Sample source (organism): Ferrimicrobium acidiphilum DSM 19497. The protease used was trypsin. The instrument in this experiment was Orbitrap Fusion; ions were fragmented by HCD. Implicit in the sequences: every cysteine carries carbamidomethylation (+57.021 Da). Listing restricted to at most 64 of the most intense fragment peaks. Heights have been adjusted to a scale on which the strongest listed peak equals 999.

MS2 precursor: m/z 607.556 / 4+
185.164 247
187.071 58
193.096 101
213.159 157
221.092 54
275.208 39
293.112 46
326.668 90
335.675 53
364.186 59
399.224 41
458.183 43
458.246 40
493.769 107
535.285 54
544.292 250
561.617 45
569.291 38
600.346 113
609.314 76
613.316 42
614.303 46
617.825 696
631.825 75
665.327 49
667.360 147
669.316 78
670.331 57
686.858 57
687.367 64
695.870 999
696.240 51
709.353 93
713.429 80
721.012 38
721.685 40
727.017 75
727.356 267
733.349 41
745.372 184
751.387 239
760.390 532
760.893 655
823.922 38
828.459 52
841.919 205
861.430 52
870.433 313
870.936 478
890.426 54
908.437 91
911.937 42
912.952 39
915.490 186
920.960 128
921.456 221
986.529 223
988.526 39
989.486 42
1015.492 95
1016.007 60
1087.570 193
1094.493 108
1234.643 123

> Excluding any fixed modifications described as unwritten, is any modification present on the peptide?
Yes, namely deamidation on Q4 and deamidation on Q10.

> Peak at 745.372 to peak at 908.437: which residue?
The separation is 163.065, consistent with tyrosine (Y) at residue mass 163.063.

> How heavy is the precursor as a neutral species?
It comes to 2426.195 Da, via (m/z − 1.00728) × 4.

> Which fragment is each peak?
y13++	695.870
y11++	617.825
y14++ isotope	760.893
y14++	760.390
y16++ isotope	870.936
y16++	870.433
b8-H2O	727.356
y10++	544.292
a2	185.164
y14-H2O++	751.387
y9	986.529
y17++ isotope	921.456
y15++	841.919
y10	1087.570
y8	915.490
b8	745.372
b2	213.159
y12++	667.360
y17++	920.960
y11	1234.643
y5	600.346
b11	1094.493
y9++	493.769
int(GY-CO)	193.096
b9	908.437
y6	713.429
y11-NH3++	609.314
int(GQ[+0.9840])	187.071
y13-H2O++	686.858
b9-H2O	890.426
int(GY)	221.092
y10-H2O++	535.285
y16-H2O++	861.430
y7	828.459
y17+++	614.303
int(YQ[+0.9840])	293.112
y15+++	561.617
b4	399.224
y8++	458.246
y2	275.208
b6-H2O	569.291

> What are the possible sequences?
VLGQ[+0.9840]STTGYQ[+0.9840]GVFTASDLSTHKK - 0.95

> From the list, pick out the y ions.
y2, y5, y6, y7, y8, y9, y10, y11, y12, y13, y14, y15, y16 and y17.

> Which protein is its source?
Lipoprotein (FEAC_11280, A0A0D8FV87), residues 139 to 161.

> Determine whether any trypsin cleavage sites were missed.
The number of missed sites is 1: after K22.

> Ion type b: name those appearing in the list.
b2, b4, b8, b9 and b11.